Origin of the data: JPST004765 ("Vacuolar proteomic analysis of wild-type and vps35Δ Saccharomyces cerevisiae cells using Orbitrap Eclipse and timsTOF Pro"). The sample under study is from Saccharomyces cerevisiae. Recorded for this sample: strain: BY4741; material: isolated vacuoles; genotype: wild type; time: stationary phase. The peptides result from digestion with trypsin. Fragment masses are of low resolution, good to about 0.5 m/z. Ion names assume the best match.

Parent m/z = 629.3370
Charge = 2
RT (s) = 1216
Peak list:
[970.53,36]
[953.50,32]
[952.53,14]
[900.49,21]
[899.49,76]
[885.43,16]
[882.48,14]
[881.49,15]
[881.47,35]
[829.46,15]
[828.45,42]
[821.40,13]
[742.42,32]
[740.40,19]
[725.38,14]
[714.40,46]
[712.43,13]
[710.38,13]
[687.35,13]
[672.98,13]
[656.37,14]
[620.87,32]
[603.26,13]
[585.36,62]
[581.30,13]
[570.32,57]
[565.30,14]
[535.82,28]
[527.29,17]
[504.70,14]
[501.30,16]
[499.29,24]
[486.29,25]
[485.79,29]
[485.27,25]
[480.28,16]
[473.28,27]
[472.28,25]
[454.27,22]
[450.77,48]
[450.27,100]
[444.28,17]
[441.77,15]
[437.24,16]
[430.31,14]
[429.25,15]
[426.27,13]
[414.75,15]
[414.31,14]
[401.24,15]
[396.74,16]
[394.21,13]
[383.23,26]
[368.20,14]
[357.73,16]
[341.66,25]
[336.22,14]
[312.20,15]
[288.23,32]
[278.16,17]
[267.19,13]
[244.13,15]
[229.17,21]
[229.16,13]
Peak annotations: y(3) +VGL (288.23) | y(5) +AA (430.31) | b(2) +EV (229.17) | b(4) +TA (401.24) | b(5) +A (472.28) | b(6) +L (585.36) | b(7) +E (714.40) | b(8) +N (828.45) | b(9) +A (899.49) | b(10) +A (970.53) | y(6)-NH3 (527.29) | y(7)-NH3 (656.37) | b(3)-H2O (312.20) | b(4)-H2O (383.23) | b(5)-H2O (454.27) | b(9)-H2O (881.47) | b(10)-H2O (952.53) | b(10)-NH3 (953.50) | a(5) (444.28) | b(8) M+1 (829.46) | b(9) M+1 (900.49)
Call: EVTAALENAAVGL, probability 0.99
Error: -1.4 ppm
Explained intensity: 40%
Bond coverage: 8 of 12
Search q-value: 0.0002
Taxon: Saccharomyces cerevisiae
Cleavage: one end was not made by the enzyme
Order taken from the database: E1-V2, T3-A4, V11-L13